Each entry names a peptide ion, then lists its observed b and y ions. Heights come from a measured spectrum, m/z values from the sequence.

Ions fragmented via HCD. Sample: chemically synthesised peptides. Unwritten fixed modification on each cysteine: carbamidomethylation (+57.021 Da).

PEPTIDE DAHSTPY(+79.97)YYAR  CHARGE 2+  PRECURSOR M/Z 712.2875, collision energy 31
175.12	100	y1
187.07	50	b2
246.16	10	y2
324.13	490	b3
409.22	40	y3
411.16	170	b4
456.69	10	y6^2
508.18	10	b8^2
512.21	90	b5
619.26	300	y9^2
654.77	60	y10^2
815.31	40	y5
912.37	999	y6
1013.41	370	y7
1015.36	10	b8
1100.44	689	y8

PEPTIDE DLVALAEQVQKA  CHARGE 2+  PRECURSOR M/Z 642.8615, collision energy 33
218.15	330	y2
229.12	999	b2
328.19	659	b3
346.21	120	y3
399.22	400	b4
443.75	20	y8^2
445.28	100	y4
512.31	90	b5
573.34	80	y5
583.34	50	b6
702.38	140	y6
712.39	30	b7
773.42	320	y7
840.45	20	b8
886.50	210	y8
939.51	30	b9
957.54	320	y9
1056.60	60	y10

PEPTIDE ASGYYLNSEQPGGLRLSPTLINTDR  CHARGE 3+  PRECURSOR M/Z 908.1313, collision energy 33
159.08	43	b2
175.12	445	y1
216.10	54	b3
290.15	22	y2
379.16	130	b4
391.19	54	y3
465.26	22	y8^2
505.24	43	y4
542.22	76	b5
618.32	33	y5
643.36	33	y11^2
655.31	22	b6
699.91	22	y12^2
728.42	33	y13^2
731.40	33	y6
756.93	43	y14^2
805.45	749	y15^2
869.48	337	y16^2
929.51	119	y8
934.01	228	y17^2
977.52	510	y18^2
1016.54	98	y9
1034.54	999	y19^2
1091.08	727	y20^2
1129.62	76	y10
1172.62	500	y21^2
1254.15	22	y22^2
1274.64	11	b24^2
1282.66	43	y23^2
1326.17	11	y24^2

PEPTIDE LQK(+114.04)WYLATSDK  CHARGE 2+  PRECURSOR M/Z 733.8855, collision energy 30
147.11	120	y1
242.15	410	b2
262.14	130	y2
349.17	250	y3
399.21	60	y7^2
450.22	340	y4
484.29	490	b3
521.26	460	y5
613.31	340	y9^2
634.34	430	y6
670.37	90	b4
677.34	180	y10^2
797.40	719	y7
833.43	80	b5
946.51	50	b6
983.48	999	y8
1017.55	50	b7
1118.60	20	b8
1225.62	719	y9
1353.68	20	y10

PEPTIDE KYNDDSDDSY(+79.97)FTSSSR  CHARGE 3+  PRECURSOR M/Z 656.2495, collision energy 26
136.07	90	imm Y
175.12	50	y1
262.15	40	y2
342.67	130	y6^2
349.18	210	y3
436.22	769	y4
507.70	160	y8^2
521.24	40	b4
537.26	999	y5
636.26	40	b5
684.33	949	y6
723.29	50	b6
766.27	100	b12^2
838.32	150	b7
927.36	220	y7
953.35	430	b8
1014.39	40	y8
1040.38	230	b9
1283.41	310	b10
1430.48	50	b11

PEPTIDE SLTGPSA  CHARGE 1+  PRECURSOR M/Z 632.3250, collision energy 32
177.09	60	y2
201.12	130	b2
274.14	999	y3
302.17	30	b3
331.16	410	y4
359.19	30	b4
432.21	270	y5
456.25	20	b5

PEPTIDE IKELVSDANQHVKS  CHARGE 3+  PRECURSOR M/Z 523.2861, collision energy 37
106.05	290	y1
234.14	999	y2
235.64	70	y4^2
242.19	539	b2
333.21	250	y3
356.69	100	y6^2
371.23	719	b3
392.21	210	y7^2
393.22	80	b7^2
449.72	130	y8^2
470.27	559	y4
484.31	110	b4
493.24	280	y9^2
542.77	160	y10^2
583.38	100	b5
598.33	130	y5
599.31	90	y11^2
618.32	20	b11^2
663.84	50	y12^2
670.41	30	b6
712.37	250	y6
727.88	60	y13^2
783.41	270	y7
785.44	150	b7
856.48	30	b8
898.44	270	y8
985.47	889	y9
1084.54	270	y10
1098.58	20	b10
1197.62	40	y11
1326.66	20	y12

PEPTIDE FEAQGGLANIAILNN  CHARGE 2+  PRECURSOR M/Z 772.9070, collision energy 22
133.06	130	y1
247.10	999	y2
277.12	120	b2
348.16	90	b3
360.19	999	y3
473.27	290	y4
476.21	120	b4
533.24	30	b5
544.31	300	y5
590.26	30	b6
657.39	90	y6
703.34	170	b7
771.44	100	y7
774.38	160	b8
842.47	110	y8
888.42	140	b9
955.56	10	y9
1001.51	390	b10
1012.58	20	y10
1069.60	60	y11
1072.54	539	b11
1185.63	729	b12
1197.66	30	y12
1298.71	300	b13
1412.75	30	b14